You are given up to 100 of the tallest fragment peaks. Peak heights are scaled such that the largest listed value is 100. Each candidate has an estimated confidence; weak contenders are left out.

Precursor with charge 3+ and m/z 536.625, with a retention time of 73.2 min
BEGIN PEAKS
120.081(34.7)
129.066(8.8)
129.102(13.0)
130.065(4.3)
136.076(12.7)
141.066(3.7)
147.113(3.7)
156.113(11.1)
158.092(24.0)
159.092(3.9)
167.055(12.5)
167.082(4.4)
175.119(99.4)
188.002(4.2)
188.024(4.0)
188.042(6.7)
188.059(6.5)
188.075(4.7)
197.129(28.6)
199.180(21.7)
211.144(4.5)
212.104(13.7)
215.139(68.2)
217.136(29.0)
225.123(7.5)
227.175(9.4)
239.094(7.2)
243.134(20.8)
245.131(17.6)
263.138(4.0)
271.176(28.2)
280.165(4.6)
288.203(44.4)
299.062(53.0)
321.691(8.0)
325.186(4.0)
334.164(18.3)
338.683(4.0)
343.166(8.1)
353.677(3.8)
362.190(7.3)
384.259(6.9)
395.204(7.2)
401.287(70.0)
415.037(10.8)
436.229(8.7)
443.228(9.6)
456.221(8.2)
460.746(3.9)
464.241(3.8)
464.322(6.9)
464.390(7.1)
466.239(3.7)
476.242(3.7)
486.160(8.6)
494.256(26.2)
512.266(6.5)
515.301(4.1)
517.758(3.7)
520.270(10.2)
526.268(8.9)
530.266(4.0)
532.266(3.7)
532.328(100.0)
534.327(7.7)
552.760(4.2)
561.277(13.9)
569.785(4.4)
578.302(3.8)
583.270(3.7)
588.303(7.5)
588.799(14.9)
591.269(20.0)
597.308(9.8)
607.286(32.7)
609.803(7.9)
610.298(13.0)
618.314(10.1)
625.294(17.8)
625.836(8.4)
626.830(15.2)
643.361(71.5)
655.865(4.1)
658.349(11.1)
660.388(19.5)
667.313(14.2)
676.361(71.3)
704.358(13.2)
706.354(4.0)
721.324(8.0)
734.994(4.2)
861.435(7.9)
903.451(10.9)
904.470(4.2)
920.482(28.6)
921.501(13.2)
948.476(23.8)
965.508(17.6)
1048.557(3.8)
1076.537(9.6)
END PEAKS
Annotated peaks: none made
Candidates: no confident match

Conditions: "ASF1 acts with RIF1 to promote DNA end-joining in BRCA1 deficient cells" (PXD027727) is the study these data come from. Source organism: Homo sapiens. Conditions of this sample: strain: HEK293T; material: cells; genotype: overexpression of SFB-tagged ASF1A; treatment: bait: SFB-ASF1A; extract: tandem affinity purification. Proteins were subjected to digestion with trypsin. Recorded with HCD fragmentation (instrument: Q Exactive HF).